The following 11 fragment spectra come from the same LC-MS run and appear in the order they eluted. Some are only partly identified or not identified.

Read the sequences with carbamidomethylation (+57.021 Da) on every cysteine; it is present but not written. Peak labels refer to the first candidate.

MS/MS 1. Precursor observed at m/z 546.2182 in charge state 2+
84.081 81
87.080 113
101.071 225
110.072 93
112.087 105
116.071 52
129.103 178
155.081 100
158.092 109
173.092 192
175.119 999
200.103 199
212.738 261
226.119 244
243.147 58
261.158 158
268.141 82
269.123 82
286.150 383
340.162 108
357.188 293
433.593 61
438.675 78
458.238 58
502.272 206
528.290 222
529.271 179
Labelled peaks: none made
Peptide call: no reliable match
Observed mass: 1090.422 Da

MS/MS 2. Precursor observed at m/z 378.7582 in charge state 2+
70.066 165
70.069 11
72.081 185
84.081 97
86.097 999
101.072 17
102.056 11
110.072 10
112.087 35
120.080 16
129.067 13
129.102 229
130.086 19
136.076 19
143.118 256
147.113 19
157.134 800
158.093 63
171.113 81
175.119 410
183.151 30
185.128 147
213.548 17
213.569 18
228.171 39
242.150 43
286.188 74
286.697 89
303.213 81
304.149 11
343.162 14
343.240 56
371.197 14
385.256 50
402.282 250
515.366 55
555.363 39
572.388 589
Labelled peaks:
| m/z | ion |
|---|---|
| 72.081 | immonium V |
| 84.081 | immonium K-NH3 |
| 86.097 | immonium L/I |
| 101.072 | int(AG-CO) |
| 112.087 | immonium R-NH3 |
| 129.067 | int(AG) |
| 143.118 | int(GL-CO) |
| 157.134 | a(2) |
| 158.093 | y(1)-NH3 |
| 171.113 | int(GL) |
| 175.119 | y(1) |
| 185.128 | b(2) |
| 228.171 | int(VK) |
| 242.150 | b(3) |
| 286.188 | y(2)-NH3 |
| 286.697 | y(5) 2+ |
| 303.213 | y(2) |
| 385.256 | y(3)-NH3 |
| 402.282 | y(3) |
| 515.366 | y(4) |
| 555.363 | y(5)-NH3 |
| 572.388 | y(5) |
Peptide call: LAGLVKR 0.70 / ALGVIKR 0.10
Observed mass: 755.502 Da

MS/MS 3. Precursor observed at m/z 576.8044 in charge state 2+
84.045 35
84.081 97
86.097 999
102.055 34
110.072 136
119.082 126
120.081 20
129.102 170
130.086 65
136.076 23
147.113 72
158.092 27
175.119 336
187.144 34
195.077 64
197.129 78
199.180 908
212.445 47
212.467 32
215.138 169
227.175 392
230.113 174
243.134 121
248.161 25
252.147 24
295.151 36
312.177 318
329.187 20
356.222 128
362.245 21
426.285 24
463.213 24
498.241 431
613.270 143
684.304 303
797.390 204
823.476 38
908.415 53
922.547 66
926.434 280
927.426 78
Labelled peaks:
| m/z | ion |
|---|---|
| 84.045 | immonium E-H2O |
| 86.097 | immonium L/I |
| 102.055 | immonium E |
| 110.072 | immonium H |
| 158.092 | y(1)-NH3 |
| 175.119 | y(1) |
| 199.180 | a(2) |
| 215.138 | int(IE-CO) |
| 227.175 | b(2) |
| 243.134 | int(IE) |
| 295.151 | y(2)-NH3 |
| 312.177 | y(2) |
| 356.222 | b(3) |
| 797.390 | y(7) |
| 908.415 | y(8)-H2O |
| 926.434 | y(8) |
Peptide call: LIEVADAEHR 0.45
Observed mass: 1151.594 Da

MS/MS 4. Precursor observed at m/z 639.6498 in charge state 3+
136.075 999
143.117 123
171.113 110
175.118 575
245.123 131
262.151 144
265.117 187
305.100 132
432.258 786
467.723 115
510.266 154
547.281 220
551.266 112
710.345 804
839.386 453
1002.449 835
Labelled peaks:
| m/z | ion |
|---|---|
| 136.075 | immonium Y |
| 143.117 | int(GL-CO) |
| 171.113 | int(GL) |
| 175.118 | y(1) |
| 245.123 | y(2)-NH3 |
| 262.151 | y(2) |
| 432.258 | y(4) |
| 547.281 | y(5) |
| 710.345 | y(6) |
| 839.386 | y(7) |
| 1002.449 | y(8) |
Peptide call: STTKAQQGLYEYDAVSR 0.90
Observed mass: 1915.928 Da

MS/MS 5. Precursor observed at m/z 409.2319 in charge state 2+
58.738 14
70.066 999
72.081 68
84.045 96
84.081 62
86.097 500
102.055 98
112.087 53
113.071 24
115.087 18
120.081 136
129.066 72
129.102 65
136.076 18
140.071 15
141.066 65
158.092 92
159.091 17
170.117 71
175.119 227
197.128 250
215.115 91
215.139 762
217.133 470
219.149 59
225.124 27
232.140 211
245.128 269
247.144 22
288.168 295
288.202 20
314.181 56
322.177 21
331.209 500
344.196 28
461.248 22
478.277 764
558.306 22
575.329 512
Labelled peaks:
| m/z | ion |
|---|---|
| 70.066 | immonium P |
| 72.081 | immonium V |
| 84.045 | immonium E-H2O |
| 86.097 | immonium L/I |
| 102.055 | a(1) |
| 112.087 | immonium R-NH3 |
| 120.081 | immonium F |
| 158.092 | y(1)-NH3 |
| 175.119 | y(1) |
| 215.115 | y(2)-NH3 |
| 215.139 | a(2) |
| 217.133 | int(PF-CO) |
| 219.149 | int(FV-CO) |
| 225.124 | b(2)-H2O |
| 232.140 | y(2) |
| 245.128 | int(PF) |
| 247.144 | int(FV) |
| 288.168 | y(5) 2+ |
| 314.181 | y(3)-NH3 |
| 322.177 | b(3)-H2O |
| 331.209 | y(3) |
| 344.196 | int(PFV) |
| 461.248 | y(4)-NH3 |
| 478.277 | y(4) |
| 558.306 | y(5)-NH3 |
| 575.329 | y(5) |
Peptide call: ELPFVGR 0.90
Observed mass: 816.449 Da

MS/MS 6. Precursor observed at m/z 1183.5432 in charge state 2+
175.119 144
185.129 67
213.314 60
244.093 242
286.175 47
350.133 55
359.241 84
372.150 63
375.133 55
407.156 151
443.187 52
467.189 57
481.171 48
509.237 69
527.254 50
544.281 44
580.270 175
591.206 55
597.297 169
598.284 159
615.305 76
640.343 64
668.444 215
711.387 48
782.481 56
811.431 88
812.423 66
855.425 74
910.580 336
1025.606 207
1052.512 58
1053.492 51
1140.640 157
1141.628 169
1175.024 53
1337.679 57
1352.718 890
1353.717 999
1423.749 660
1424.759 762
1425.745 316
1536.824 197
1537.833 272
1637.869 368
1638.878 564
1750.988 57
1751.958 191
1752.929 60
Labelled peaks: none made
Peptide call: none found
Observed mass: 2365.072 Da
Seems to contain ions of: AITNGSAITIAPDDDKNPVIALR (2+, m/z 1183.14): y(1) 175.119, b(2) 185.129, b(3) 286.175, y(3) 359.241, y(6) 668.444, y(8) 910.580, y(9) 1025.606, y(10) 1140.640, y(12) 1352.718, y(13) 1423.749

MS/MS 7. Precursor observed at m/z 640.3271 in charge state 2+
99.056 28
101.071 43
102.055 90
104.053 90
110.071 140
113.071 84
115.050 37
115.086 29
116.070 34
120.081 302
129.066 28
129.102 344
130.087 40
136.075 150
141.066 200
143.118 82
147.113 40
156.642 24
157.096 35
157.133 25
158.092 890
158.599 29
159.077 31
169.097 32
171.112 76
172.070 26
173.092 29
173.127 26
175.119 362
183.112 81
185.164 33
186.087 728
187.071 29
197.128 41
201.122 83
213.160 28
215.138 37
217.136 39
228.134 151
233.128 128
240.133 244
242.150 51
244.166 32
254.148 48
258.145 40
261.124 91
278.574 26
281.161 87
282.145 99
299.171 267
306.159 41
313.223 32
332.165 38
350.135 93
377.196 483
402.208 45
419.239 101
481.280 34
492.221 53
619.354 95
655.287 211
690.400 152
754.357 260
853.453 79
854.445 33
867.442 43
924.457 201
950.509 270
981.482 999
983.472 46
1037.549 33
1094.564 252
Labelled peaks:
| m/z | ion |
|---|---|
| 104.053 | immonium M |
| 115.050 | int(GG) |
| 136.075 | immonium Y |
| 143.118 | int(IG-CO) |
| 158.092 | a(2) |
| 159.077 | int(DA-CO) |
| 171.112 | int(IG) |
| 175.119 | y(1) |
| 186.087 | b(2) |
| 187.071 | int(DA) |
| 228.134 | int(IGG) |
| 242.150 | int(AIG) |
| 281.161 | b(3)-H2O |
| 282.145 | b(3)-NH3 |
| 299.171 | b(3) |
| 350.135 | int(YDA) |
| 867.442 | y(7) |
| 924.457 | y(8) |
| 981.482 | y(9) |
| 1094.564 | y(10) |
Peptide call: NAIGGMVYDALR 0.75
Observed mass: 1278.640 Da

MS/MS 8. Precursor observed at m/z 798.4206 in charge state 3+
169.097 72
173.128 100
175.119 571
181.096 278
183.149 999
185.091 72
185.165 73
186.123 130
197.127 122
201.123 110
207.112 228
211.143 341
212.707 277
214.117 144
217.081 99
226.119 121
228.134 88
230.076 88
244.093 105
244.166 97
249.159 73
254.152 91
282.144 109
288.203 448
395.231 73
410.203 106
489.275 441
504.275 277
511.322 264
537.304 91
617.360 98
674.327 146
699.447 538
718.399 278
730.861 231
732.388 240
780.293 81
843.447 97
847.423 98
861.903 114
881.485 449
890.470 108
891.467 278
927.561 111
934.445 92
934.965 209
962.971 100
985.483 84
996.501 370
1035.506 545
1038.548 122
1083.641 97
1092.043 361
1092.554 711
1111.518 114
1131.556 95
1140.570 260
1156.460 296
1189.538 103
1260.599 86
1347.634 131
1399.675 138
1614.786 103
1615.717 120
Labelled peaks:
| m/z | ion |
|---|---|
| 173.128 | int(LS-CO) |
| 175.119 | y(1) |
| 183.149 | a(2) |
| 185.091 | int(PS) |
| 201.123 | int(LS) |
| 211.143 | b(2) |
| 217.081 | int(SE) |
| 288.203 | y(2) |
| 504.275 | y(4) |
| 617.360 | y(5) |
| 718.399 | y(6) |
| 881.485 | y(7) |
| 934.445 | y(16) 2+ |
| 996.501 | y(8) |
| 1035.506 | y(18) 2+ |
| 1092.043 | y(19) 2+ |
| 1092.554 | y(19) 2+ iso1 |
| 1111.518 | y(9) |
| 1131.556 | y(20)-H2O 2+ |
| 1140.570 | y(20) 2+ |
| 1614.786 | y(14) |
Peptide call: IPLTTPRPSATFDDYTLSEIR 0.99
Observed mass: 2392.240 Da

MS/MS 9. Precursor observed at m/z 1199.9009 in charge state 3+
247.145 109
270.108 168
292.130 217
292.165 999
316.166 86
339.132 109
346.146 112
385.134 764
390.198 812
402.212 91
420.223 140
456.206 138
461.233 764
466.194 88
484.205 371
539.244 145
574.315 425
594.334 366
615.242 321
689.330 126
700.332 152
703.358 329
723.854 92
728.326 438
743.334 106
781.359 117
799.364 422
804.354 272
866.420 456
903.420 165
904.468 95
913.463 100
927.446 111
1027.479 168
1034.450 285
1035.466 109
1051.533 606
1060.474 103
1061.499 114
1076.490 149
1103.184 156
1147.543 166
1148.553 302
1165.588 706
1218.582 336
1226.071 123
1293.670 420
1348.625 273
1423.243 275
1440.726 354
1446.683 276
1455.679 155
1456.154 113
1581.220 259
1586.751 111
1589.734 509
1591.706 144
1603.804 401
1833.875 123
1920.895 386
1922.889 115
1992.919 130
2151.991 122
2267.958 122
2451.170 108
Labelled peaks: none made
Peptide call: no confident match
Observed mass: 3596.681 Da

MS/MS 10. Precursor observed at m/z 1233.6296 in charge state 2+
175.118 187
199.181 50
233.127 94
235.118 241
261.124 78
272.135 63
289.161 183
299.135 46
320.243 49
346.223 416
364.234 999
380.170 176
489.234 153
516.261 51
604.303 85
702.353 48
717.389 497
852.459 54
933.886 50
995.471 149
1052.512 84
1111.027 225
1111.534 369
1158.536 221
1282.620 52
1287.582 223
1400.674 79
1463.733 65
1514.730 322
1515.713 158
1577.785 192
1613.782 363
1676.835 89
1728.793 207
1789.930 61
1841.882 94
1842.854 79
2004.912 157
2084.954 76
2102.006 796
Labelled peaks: none made
Peptide call: no peptide assigned
Observed mass: 2465.245 Da

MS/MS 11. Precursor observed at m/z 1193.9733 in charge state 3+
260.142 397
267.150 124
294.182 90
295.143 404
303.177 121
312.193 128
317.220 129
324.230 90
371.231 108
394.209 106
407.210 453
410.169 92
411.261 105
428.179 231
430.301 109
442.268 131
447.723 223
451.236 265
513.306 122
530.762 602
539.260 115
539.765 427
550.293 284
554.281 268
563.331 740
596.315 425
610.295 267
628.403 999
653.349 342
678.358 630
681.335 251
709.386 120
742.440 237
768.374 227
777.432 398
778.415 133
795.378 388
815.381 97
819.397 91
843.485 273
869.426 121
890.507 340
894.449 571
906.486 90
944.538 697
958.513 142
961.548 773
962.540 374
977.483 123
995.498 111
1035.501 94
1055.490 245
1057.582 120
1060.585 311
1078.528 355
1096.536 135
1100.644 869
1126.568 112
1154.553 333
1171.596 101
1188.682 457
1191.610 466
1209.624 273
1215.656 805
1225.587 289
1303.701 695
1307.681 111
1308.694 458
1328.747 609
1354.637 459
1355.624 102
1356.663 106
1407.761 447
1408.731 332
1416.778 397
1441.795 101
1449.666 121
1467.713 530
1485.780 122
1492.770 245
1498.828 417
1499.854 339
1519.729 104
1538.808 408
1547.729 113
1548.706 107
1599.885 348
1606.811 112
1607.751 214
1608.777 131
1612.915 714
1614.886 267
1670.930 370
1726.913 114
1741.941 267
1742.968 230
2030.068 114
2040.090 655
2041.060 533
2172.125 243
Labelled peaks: none made
Peptide call: unassigned
Observed mass: 3578.898 Da

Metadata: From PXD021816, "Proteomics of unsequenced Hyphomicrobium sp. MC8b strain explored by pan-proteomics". Sample source (organism): Hyphomicrobium sp. MC8b. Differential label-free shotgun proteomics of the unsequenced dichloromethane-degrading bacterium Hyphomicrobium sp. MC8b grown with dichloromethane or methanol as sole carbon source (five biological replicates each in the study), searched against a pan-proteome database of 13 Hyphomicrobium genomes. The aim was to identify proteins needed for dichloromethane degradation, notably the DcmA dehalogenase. Sample conditions: strain: MC8b; material: cells; medium: mineral minimal medium; time: exponential phase; genome: PRJEB40967. The digesting enzyme was trypsin. The measurements were made on Q Exactive HF.